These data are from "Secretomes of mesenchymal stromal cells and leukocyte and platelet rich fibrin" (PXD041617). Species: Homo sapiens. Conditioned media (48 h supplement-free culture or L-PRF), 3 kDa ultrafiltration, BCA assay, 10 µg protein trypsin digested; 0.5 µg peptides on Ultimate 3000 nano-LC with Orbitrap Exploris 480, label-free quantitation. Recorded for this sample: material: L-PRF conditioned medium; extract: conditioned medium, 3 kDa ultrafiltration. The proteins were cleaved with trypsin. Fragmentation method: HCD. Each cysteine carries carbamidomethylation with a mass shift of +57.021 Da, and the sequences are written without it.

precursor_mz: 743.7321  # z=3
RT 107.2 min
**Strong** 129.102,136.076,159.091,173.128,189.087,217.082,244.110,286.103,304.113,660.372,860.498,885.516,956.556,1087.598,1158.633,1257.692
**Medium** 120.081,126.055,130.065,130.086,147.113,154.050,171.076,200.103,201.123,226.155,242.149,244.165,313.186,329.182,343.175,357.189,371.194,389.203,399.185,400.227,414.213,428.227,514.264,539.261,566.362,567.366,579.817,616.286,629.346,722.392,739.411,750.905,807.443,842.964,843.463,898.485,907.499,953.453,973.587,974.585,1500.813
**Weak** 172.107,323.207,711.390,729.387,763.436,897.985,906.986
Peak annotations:
m/z 129.10: y1-H2O+
m/z 130.09: y1-NH3+
m/z 136.08: imm Y
m/z 147.11: y1+
m/z 159.09: imm W
m/z 172.11: internal QA-CO
m/z 173.13: internal SI-CO
m/z 189.09: a2+
m/z 200.10: internal QA
m/z 201.12: internal SI
m/z 217.08: b2+
m/z 226.16: internal PK
m/z 242.15: internal IQ
m/z 244.11: internal GW
m/z 286.10: b3-H2O+
m/z 304.11: b3+
m/z 313.19: internal IQA
m/z 323.21: internal PKP
m/z 329.18: internal SIQ
m/z 343.18: internal GWV
m/z 357.19: internal LGW
m/z 399.19: b4-H2O+
m/z 414.21: internal GWVA
m/z 428.23: internal ALGW
m/z 514.26: internal PGPYV
m/z 579.82: y11++
m/z 616.29: b6+
m/z 629.35: y12++
m/z 660.37: y6+
m/z 722.39: y13++
m/z 750.91: y14++
m/z 807.44: y15++
m/z 842.96: y16++
m/z 843.46: y16++ iso1
m/z 885.52: y8+
m/z 898.49: y17-NH3++
m/z 906.99: y17++
m/z 956.56: y9+
m/z 1087.60: y10+
m/z 1158.63: y11+
m/z 1257.69: y12+
m/z 1500.81: y14+
Suggested sequence: SESIQALGWVAMAPKPGPYVK
Estimated probability: 0.99
Elemental formula: C103H161N25O28S | Share of listed intensity explained: 79% | Backbone bonds with an ion: 14 of 20 | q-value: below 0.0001 | Protein: Adenylyl cyclase-associated protein 1 (CAP1, Q01518) | Specificity: one end was not made by the enzyme | Order not shown by the fragments: S1-E2, P14-K15, P16-V20